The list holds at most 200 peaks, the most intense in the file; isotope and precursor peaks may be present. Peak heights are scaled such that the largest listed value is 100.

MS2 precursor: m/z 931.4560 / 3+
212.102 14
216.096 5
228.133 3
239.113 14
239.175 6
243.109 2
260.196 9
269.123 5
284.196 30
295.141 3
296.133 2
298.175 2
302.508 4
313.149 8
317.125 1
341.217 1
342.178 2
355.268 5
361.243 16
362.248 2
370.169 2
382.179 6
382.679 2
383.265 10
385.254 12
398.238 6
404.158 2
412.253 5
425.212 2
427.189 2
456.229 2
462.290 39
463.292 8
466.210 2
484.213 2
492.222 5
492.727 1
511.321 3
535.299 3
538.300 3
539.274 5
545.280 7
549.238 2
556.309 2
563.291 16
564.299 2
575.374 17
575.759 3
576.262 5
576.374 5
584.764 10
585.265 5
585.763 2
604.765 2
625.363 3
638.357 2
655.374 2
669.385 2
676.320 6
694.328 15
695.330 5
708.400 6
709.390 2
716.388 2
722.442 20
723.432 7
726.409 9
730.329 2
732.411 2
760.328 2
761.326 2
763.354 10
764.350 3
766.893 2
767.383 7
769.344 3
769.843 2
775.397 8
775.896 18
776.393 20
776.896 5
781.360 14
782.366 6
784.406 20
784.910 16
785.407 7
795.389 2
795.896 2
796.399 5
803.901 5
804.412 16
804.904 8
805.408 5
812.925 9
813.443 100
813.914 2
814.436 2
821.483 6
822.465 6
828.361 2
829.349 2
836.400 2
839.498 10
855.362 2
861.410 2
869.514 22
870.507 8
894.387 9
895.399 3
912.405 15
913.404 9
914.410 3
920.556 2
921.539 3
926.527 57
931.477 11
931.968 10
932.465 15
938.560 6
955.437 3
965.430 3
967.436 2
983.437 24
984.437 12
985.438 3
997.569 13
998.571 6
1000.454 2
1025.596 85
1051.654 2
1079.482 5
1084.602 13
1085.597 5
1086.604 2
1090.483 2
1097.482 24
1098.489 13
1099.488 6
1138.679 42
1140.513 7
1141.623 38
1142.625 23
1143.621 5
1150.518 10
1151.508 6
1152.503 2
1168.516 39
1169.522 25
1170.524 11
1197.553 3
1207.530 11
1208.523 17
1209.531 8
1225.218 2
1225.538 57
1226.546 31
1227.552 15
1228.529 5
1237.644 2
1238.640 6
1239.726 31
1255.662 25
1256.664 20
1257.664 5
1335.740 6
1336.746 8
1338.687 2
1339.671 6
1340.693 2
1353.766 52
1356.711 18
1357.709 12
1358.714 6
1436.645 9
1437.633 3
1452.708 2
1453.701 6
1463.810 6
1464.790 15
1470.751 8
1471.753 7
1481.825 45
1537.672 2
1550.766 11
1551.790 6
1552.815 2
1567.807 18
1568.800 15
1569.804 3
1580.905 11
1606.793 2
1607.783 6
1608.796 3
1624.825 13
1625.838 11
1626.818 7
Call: HTGPGIMSMANAGPNTNGSQFFITTIK (prob. 0.99)
Backbone bonds with an ion: 22 of 26; Protein match: Peptidyl-prolyl cis-trans isomerase (100114083, K7IM71); Residues: 92-118; Taxon: Nasonia vitripennis; Measured neutral mass: 2791.346 Da; Order not fixed by the main ion series: H1-T2, P4-I6, I26-K27
Matched peaks: 212.10 -> internal-PN, 216.10 -> internal-NT, 239.11 -> b2+, 243.11 -> internal-NAG, 260.20 -> y2+, 269.12 -> internal-GPN, 295.14 -> internal-FF, 296.13 -> b3+, 313.15 -> internal-PNT, 317.13 -> internal-MAN, 361.24 -> y3+, 362.25 -> y3+ isotope, 370.17 -> internal-GPNT, 382.18 -> b8-H2O++, 382.68 -> b8-H2O++ isotope, 404.16 -> internal-SMAN, 427.19 -> internal-PNTN, 462.29 -> y4+, 463.29 -> y4+ isotope, 484.21 -> internal-PNTNG, 492.22 -> b10++, 492.73 -> b10++ isotope, 535.30 -> a6+, 545.28 -> b6-H2O+, 563.29 -> b6+, 564.30 -> b6+ isotope, 575.37 -> y5+, 575.76 -> b12-H2O++, 576.37 -> y5+ isotope, 584.76 -> b12++, 585.27 -> b12++ isotope, 585.76 -> b12++ 2nd isotope, 604.77 -> b13-NH3++, 676.32 -> b7-H2O+, 694.33 -> b7+, 695.33 -> b7+ isotope, 722.44 -> y6+, 763.35 -> b8-H2O+, 769.34 -> b16++, 769.84 -> b16++ isotope, 775.40 -> y14-H2O++, 775.90 -> y14-NH3++, 776.39 -> y14-NH3++ isotope, 776.90 -> y14-NH3++ 2nd isotope, 781.36 -> b8+, 782.37 -> b8+ isotope, 784.41 -> y14++, 784.91 -> y14++ isotope, 785.41 -> y14++ 2nd isotope, 812.93 -> y15++, 869.51 -> y7+, 894.39 -> b9-H2O+, 912.41 -> b9+, 913.40 -> b9+ isotope, 914.41 -> b9+ 2nd isotope, 965.43 -> b10-H2O+, 983.44 -> b10+, 984.44 -> b10+ isotope, 985.44 -> b10+ 2nd isotope, 997.57 -> y8+, 998.57 -> y8+ isotope, 1084.60 -> y9+, 1085.60 -> y9+ isotope, 1086.60 -> y9+ 2nd isotope, 1097.48 -> b11+, 1098.49 -> b11+ isotope, 1099.49 -> b11+ 2nd isotope, 1141.62 -> y10+, 1142.63 -> y10+ isotope, 1143.62 -> y10+ 2nd isotope, 1150.52 -> b12-H2O+, 1168.52 -> b12+, 1169.52 -> b12+ isotope, 1170.52 -> b12+ 2nd isotope, 1197.55 -> a13+, 1207.53 -> b13-H2O+, 1208.52 -> b13-NH3+, 1209.53 -> b13-NH3+ isotope, 1225.54 -> b13+, 1226.55 -> b13+ isotope, 1227.55 -> b13+ 2nd isotope, 1237.64 -> y11-H2O+, 1238.64 -> y11-NH3+, 1255.66 -> y11+, 1256.66 -> y11+ isotope, 1257.66 -> y11+ 2nd isotope, 1356.71 -> y12+, 1357.71 -> y12+ isotope, 1358.71 -> y12+ 2nd isotope, 1436.65 -> b15+, 1470.75 -> y13+, 1471.75 -> y13+ isotope, 1537.67 -> b16+, 1550.77 -> y14-NH3+, 1567.81 -> y14+, 1568.80 -> y14+ isotope, 1569.80 -> y14+ 2nd isotope, 1624.83 -> y15+, 1625.84 -> y15+ isotope

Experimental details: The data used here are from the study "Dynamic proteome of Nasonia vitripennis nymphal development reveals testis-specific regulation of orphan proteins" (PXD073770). The sample is from Nasonia vitripennis. The proteins underwent trypsin digestion. Analysis was carried out on Q Exactive HF.